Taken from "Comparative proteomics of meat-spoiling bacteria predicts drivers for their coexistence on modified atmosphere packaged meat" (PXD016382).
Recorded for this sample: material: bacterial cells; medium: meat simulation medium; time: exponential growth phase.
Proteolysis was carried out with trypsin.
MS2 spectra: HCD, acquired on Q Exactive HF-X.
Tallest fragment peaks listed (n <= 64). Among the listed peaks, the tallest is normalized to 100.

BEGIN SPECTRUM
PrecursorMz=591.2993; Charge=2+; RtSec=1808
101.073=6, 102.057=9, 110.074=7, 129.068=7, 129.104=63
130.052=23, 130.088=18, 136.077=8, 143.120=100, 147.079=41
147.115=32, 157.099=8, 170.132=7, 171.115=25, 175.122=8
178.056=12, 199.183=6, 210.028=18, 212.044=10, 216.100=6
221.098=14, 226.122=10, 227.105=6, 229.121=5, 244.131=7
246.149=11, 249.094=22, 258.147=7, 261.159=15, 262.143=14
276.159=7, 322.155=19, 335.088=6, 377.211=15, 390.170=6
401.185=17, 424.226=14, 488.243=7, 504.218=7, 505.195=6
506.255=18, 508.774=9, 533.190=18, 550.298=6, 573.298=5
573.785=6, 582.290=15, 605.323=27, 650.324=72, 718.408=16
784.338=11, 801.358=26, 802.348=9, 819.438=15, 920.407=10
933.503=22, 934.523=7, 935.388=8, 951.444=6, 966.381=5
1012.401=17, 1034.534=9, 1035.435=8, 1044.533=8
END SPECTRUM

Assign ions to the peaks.
Imm-E = 102.06; y1-H2O = 129.10; y1-NH3 = 130.09; y1 = 147.12; a2 = 221.10; b2 = 249.09; y2-H2O = 258.15; y2 = 276.16; y3 = 377.21; y4-H2O = 488.24; y4 = 506.26; y9-H2O++ = 508.77; precursor-H2O++ = 582.29; y5 = 605.32; y6 = 718.41; y8 = 933.50

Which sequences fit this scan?
  M[Oxidation]TNTLVETEK: 99%

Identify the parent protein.
5-bromo-4-chloroindolyl phosphate hydrolysis protein (BTBSAS_110110, A0A291BZH7, Brochothrix thermosphacta), residues 158 to 167.